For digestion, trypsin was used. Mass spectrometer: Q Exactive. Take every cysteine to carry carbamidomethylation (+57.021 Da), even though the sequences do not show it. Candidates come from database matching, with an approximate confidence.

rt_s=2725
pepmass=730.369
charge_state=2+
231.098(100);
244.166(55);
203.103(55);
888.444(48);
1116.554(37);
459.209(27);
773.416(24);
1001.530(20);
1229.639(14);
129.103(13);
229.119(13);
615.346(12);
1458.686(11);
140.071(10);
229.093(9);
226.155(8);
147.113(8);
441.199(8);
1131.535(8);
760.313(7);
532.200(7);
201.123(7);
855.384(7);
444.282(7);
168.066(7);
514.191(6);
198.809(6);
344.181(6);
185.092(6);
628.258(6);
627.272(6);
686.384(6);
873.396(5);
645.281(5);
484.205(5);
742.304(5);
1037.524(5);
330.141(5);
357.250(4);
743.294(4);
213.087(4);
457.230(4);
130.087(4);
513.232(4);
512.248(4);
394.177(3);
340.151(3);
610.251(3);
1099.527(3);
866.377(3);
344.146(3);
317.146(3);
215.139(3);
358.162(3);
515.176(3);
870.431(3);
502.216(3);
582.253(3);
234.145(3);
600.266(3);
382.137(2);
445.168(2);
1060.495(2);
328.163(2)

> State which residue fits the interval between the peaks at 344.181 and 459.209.
Between the peaks lies a gap of 115.028, matching aspartate (D), for which the residue mass is 115.027.

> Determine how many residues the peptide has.
The peptide has 14 residues.

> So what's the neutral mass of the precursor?
In daltons, 1458.723, from (m/z − 1.00728) × 2.

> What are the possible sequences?
1) TEIDIDSAGNSIPK, probability 99%

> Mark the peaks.
y1-18 at 129.103 | y1-17 at 130.087 | y1 at 147.113 | SI internal at 201.123 | a2 at 203.103 | b2-18 at 213.087 | y2-18 at 226.155 | ID internal at 229.119 | b2 at 231.098 | y2 at 244.166 | SAGN internal at 330.141 | EID-18 internal at 340.151 | DID internal at 344.146 | b3 at 344.181 | y3 at 357.250 | EID internal at 358.162 | b4-18 at 441.199 | y4 at 444.282 | IDID internal at 457.230 | b4 at 459.209 | y6 at 615.346 | y7 at 686.384 | y8 at 773.416 | y9-18 at 870.431 | y9 at 888.444 | y10 at 1001.530 | y11-17 at 1099.527 | y11 at 1116.554 | y12 at 1229.639

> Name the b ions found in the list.
b2, b3 and b4.

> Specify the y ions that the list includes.
y1, y2, y3, y4, y6, y7, y8, y9, y10, y11 and y12.

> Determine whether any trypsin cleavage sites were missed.
No missed cleavages.

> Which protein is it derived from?
TrkA N-terminal domain protein (FUT82_11410, A0A0B7GW98, Treponema phagedenis), residues 184 to 197.